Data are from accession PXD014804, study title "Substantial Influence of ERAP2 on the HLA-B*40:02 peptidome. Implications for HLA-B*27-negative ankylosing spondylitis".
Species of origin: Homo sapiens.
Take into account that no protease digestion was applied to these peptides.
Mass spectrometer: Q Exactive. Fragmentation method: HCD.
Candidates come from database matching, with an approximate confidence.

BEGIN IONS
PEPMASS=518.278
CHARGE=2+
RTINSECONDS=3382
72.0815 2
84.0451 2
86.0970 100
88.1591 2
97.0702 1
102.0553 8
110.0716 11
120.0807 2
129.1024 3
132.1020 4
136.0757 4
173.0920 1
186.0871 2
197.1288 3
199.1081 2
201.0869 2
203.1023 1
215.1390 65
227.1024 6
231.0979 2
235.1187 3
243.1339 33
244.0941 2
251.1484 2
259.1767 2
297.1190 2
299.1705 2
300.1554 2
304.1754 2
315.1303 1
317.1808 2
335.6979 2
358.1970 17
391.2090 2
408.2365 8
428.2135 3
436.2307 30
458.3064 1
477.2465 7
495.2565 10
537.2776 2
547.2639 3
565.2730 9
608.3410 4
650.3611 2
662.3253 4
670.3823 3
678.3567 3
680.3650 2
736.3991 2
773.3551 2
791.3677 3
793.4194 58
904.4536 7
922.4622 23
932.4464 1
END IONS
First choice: LEGQIHPEL
Assignment confidence: 99%
Mods: none
Calculated mass: 1034.5397 Da
Intensity explained: 84%
Bond coverage: 7 of 8
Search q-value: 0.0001
Labelled peaks:
84.0451  immonium E-H2O
86.0970  immonium L/I
102.0553  immonium E
110.0716  immonium H
132.1020  y1
186.0871  int GQ
199.1081  int PE-CO
215.1390  a2
227.1024  int PE
235.1187  int HP
243.1339  b2
251.1484  int IH
297.1190  int EGQ-H2O
299.1705  int GQI
300.1554  b3
315.1303  int EGQ
358.1970  y3
428.2135  b4
436.2307  int GQIH
477.2465  y4-H2O
495.2565  y4
608.3410  y5
650.3611  a6
678.3567  b6
736.3991  y6
793.4194  y7
904.4536  b8
922.4622  y8